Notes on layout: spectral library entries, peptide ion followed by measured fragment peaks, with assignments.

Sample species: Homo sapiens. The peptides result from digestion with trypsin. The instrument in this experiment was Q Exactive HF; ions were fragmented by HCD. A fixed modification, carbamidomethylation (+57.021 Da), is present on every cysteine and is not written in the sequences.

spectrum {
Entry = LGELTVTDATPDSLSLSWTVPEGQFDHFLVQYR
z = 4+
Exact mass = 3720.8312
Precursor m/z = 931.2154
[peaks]
- 282.11 / 47 <internal-PDS-H2O>
- 284.20 / 383
- 300.12 / 59 <internal-PDS>
- 300.16 / 105 <b3>
- 357.15 / 53 <internal-SWT-H2O>
- 375.16 / 95 <internal-SWT>
- 397.28 / 158
- 466.24 / 110 <y3>
- 482.23 / 56
- 498.27 / 45
- 595.34 / 56 <b6-H2O>
- 674.28 / 58 <internal-PEGQFD>
- 678.38 / 137 <y5>
- 705.35 / 159 <y11^2+>
- 711.37 / 51
- 801.38 / 60
- 804.43 / 209
- 809.39 / 45 <y13-H2O^2+>
- 818.40 / 999 <y13^2+>
- 825.46 / 110 <y6>
- 867.93 / 180 <y14^2+>
- 871.44 / 229
- 882.44 / 111
- 888.40 / 115
- 901.46 / 45
- 918.46 / 106 <y15^2+>
- 955.46 / 48
- 962.52 / 187 <y7>
- 963.51 / 121
- 983.49 / 171 <b10-H2O>
- 990.97 / 60
- 991.47 / 139
- 1001.50 / 145 <b10>
- 1011.50 / 118 <y16^2+>
- 1031.46 / 160
- 1047.51 / 51
- 1055.00 / 59 <y17^2+>
- 1055.50 / 114 <y17^2+ isotope>
- 1077.53 / 58 <y8>
- 1104.04 / 55
- 1104.56 / 60
- 1111.60 / 56
- 1137.55 / 50
- 1140.57 / 48
- 1142.52 / 62
- 1143.50 / 49
- 1155.07 / 58 <y19^2+>
- 1160.54 / 51
- 1163.60 / 59
- 1216.55 / 45
- 1224.60 / 118 <y9>
- 1270.57 / 104
- 1282.62 / 103 <b13-H2O>
- 1287.57 / 104
- 1288.56 / 100
- 1352.69 / 102 <y10>
- 1400.65 / 126
- 1401.66 / 126
- 1409.68 / 95 <y11>
- 1420.74 / 64
- 1482.73 / 56 <b15-H2O>
- 1563.71 / 103
- 1564.72 / 115
- 1635.80 / 408 <y13>
}
How sure: 99%

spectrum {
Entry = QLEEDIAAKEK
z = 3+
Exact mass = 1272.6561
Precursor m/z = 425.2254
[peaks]
- 101.07 / 72 <a1>
- 102.05 / 539 <immonium E>
- 110.07 / 333
- 112.09 / 130
- 115.09 / 106
- 120.08 / 376
- 129.07 / 128
- 129.10 / 999 <y1-H2O>
- 130.09 / 207 <y1-NH3>
- 136.06 / 57
- 136.08 / 122
- 141.07 / 127
- 143.12 / 185
- 147.11 / 252 <y1>
- 155.08 / 62
- 158.09 / 67
- 169.13 / 111
- 173.13 / 124
- 175.12 / 571
- 183.15 / 190
- 196.14 / 61
- 197.13 / 765
- 200.10 / 147
- 200.14 / 65
- 201.12 / 223
- 210.78 / 224
- 213.09 / 62
- 214.16 / 71 <a2>
- 221.13 / 62
- 224.14 / 134 <b2-H2O>
- 225.12 / 62 <b2-NH3>
- 240.13 / 127
- 241.08 / 150
- 256.17 / 104
- 258.15 / 203 <y2-H2O>
- 273.67 / 134 <y5^2+>
- 276.15 / 176 <y2>
- 356.11 / 71
- 369.26 / 146
- 382.21 / 56
- 396.29 / 61
- 400.22 / 73 <internal-AAKE>
- 404.25 / 209 <y3>
- 421.69 / 58
- 430.70 / 131
- 443.24 / 61 <y8-H2O^2+>
- 475.29 / 380 <y4>
- 478.23 / 62
- 482.22 / 62 <b4-H2O>
- 483.30 / 172
- 487.30 / 155
- 507.76 / 127 <y9-H2O^2+>
- 527.26 / 71
- 530.31 / 115
- 535.76 / 66
- 536.26 / 132
- 546.32 / 687 <y5>
- 552.31 / 121
- 558.34 / 294
- 566.34 / 68
- 580.72 / 144
- 597.25 / 562 <b5-H2O>
- 651.38 / 235
- 774.43 / 56 <y7>
}
How sure: 99%

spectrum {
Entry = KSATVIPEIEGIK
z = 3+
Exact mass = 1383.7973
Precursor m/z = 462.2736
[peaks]
- 110.07 / 58
- 120.08 / 133
- 129.10 / 219 <y1-H2O>
- 130.09 / 137 <y1-NH3>
- 133.04 / 86
- 136.08 / 78
- 144.05 / 29
- 147.11 / 263 <y1>
- 167.06 / 113
- 175.12 / 58
- 183.15 / 49
- 185.06 / 34
- 185.09 / 33
- 197.13 / 35
- 199.11 / 68 <b2-NH3>
- 201.12 / 37
- 211.67 / 31
- 223.06 / 47
- 226.16 / 70
- 227.10 / 149
- 230.06 / 34
- 242.11 / 41
- 244.17 / 365
- 260.20 / 188 <y2>
- 265.14 / 51
- 276.06 / 52
- 276.13 / 42
- 300.15 / 40 <internal-IEG>
- 317.22 / 93 <y3>
- 327.20 / 33
- 340.19 / 71 <internal-IPE>
- 341.02 / 78
- 341.18 / 59
- 359.03 / 999
- 359.19 / 42 <internal-SATV>
- 370.21 / 55 <b4-H2O>
- 373.28 / 44
- 388.22 / 37 <b4>
- 391.16 / 35
- 393.22 / 183 <y7^2+>
- 413.74 / 126 <b8^2+>
- 423.13 / 34
- 428.25 / 32 <y4-H2O>
- 429.09 / 283
- 445.12 / 34
- 446.26 / 72 <y4>
- 459.30 / 77 <a5>
- 469.28 / 156
- 470.28 / 46 <b9^2+>
- 472.27 / 56
- 487.29 / 332 <b5>
- 526.25 / 82 <internal-PEIEG>
- 559.34 / 118 <y5>
- 582.36 / 36 <b6-H2O>
- 600.37 / 45 <b6>
- 611.34 / 59 <b12-NH3^2+>
- 639.33 / 34 <internal-PEIEGI>
- 648.40 / 45
- 658.34 / 37
- 688.39 / 100 <y6>
- 729.42 / 116
- 763.43 / 47
- 785.44 / 395 <y7>
- 826.46 / 51 <b8>
}
How sure: 99%

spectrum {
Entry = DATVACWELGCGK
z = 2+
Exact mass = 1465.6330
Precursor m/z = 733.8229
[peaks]
- 101.07 / 66
- 102.05 / 108 <immonium E>
- 110.07 / 162
- 120.08 / 257
- 126.05 / 113
- 129.10 / 326 <y1-H2O>
- 130.09 / 69 <y1-NH3>
- 136.08 / 320
- 138.05 / 125
- 143.12 / 999
- 147.11 / 138 <y1>
- 159.08 / 150 <a2>
- 171.11 / 346
- 173.13 / 301
- 175.12 / 210
- 187.07 / 231 <b2>
- 189.09 / 201
- 199.07 / 69
- 201.12 / 152
- 204.13 / 114 <y2>
- 210.02 / 148
- 215.14 / 129
- 217.08 / 164
- 240.13 / 68
- 242.11 / 67
- 243.13 / 113
- 258.14 / 114
- 260.12 / 68 <a3>
- 270.11 / 558 <b3-H2O>
- 272.17 / 137
- 288.12 / 352 <b3>
- 332.11 / 68
- 341.18 / 69
- 364.16 / 125 <y3>
- 369.18 / 287 <b4-H2O>
- 418.24 / 373
- 421.19 / 480 <y4>
- 534.27 / 255 <y5>
- 600.35 / 122
- 663.31 / 140 <y6>
- 667.35 / 128
- 680.34 / 60
- 707.34 / 112
- 726.34 / 130
- 748.87 / 113
- 767.36 / 234
- 799.89 / 113
- 849.39 / 261 <y7>
- 849.91 / 185
- 896.41 / 436
- 907.43 / 221
- 1006.47 / 126
- 1009.42 / 286 <y8>
- 1015.47 / 200
- 1015.95 / 127
- 1024.51 / 408
- 1025.50 / 111
- 1080.46 / 581 <y9>
- 1137.58 / 126
- 1179.53 / 62 <y10>
- 1238.64 / 164
- 1291.65 / 61
- 1367.67 / 112
- 1496.70 / 59
}
How sure: 99%

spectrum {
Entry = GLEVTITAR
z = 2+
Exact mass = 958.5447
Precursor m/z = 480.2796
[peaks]
- 72.08 / 23 <immonium V>
- 74.06 / 13 <immonium T>
- 84.04 / 19 <immonium E-H2O>
- 86.10 / 306 <immonium L/I>
- 102.05 / 146 <immonium E>
- 111.28 / 14
- 111.28 / 12
- 143.12 / 999 <a2>
- 171.11 / 601 <b2>
- 173.09 / 14 <internal-TA>
- 175.12 / 103 <y1>
- 183.11 / 59 <internal-VT-H2O>
- 187.14 / 48 <internal-TI-CO>
- 201.12 / 114 <internal-VT>
- 210.88 / 114
- 211.11 / 14 <internal-EV-H2O>
- 215.14 / 22 <internal-TI>
- 229.12 / 18 <internal-EV>
- 243.13 / 17 <internal-LE>
- 246.16 / 49 <y2>
- 296.20 / 12
- 299.99 / 11
- 300.16 / 215 <b3>
- 302.73 / 11
- 303.56 / 17
- 312.16 / 41
- 327.03 / 11
- 330.18 / 94 <y3-NH3>
- 347.20 / 238 <y3>
- 350.42 / 11
- 353.22 / 17
- 383.19 / 12
- 397.24 / 14
- 401.65 / 11
- 456.44 / 12
- 460.29 / 195 <y4>
- 517.31 / 22
- 544.31 / 15 <y5-NH3>
- 561.34 / 696 <y5>
- 642.39 / 12 <y6-H2O>
- 660.40 / 444 <y6>
- 771.44 / 82 <y7-H2O>
- 789.45 / 386 <y7>
- 885.72 / 13
}
How sure: 99%